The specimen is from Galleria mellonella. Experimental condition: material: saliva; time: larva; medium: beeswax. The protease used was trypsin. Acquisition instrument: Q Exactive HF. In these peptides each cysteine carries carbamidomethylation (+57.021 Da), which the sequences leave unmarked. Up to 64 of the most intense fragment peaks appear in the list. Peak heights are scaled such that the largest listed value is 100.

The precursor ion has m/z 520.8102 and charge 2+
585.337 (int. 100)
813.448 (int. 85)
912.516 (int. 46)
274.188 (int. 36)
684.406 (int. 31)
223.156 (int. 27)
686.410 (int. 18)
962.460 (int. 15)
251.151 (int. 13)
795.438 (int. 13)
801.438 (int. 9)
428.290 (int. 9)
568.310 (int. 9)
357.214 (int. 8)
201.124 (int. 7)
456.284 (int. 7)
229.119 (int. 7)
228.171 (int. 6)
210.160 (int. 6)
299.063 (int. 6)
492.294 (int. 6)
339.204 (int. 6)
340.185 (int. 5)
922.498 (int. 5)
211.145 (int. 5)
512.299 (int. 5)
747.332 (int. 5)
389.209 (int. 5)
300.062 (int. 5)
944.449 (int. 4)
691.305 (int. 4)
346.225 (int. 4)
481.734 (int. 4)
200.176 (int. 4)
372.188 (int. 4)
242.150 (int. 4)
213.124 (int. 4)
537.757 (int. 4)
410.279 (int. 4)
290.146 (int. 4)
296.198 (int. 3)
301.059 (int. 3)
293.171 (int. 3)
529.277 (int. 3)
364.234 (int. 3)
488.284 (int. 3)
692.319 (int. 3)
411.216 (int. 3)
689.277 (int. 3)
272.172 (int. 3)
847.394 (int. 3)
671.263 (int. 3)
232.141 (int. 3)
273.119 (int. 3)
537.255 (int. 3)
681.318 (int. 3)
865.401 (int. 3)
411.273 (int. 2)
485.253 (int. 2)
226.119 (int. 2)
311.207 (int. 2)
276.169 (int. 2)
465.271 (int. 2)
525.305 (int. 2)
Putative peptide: KVEVPVVDR
Probability: 0.99
Modifications: none; Molecular formula: C46H81N13O14; Mass error: +3.1 ppm; Intensity explained: 62%; Bonds covered: 6 of 8; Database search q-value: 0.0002; Taxon: Galleria mellonella; Residues the ladder does not order: D8-R9
Peak identities: 200.176 [a2] | 201.124 [internal-VE-CO] | 210.160 [b2-H2O] | 211.145 [b2-NH3] | 228.171 [b2] | 229.119 [internal-VE] | 273.119 [y2-NH3] | 290.146 [y2] | 293.171 [y5^2] | 296.198 [internal-VPV] | 339.204 [b3-H2O] | 340.185 [b3-NH3] | 357.214 [b3] | 372.188 [y3-NH3] | 428.290 [a4] | 456.284 [b4] | 488.284 [y4] | 512.299 [precursor-NH3^2] | 568.310 [y5-NH3] | 585.337 [y5] | 684.406 [y6] | 795.438 [y7-H2O] | 813.448 [y7] | 912.516 [y8]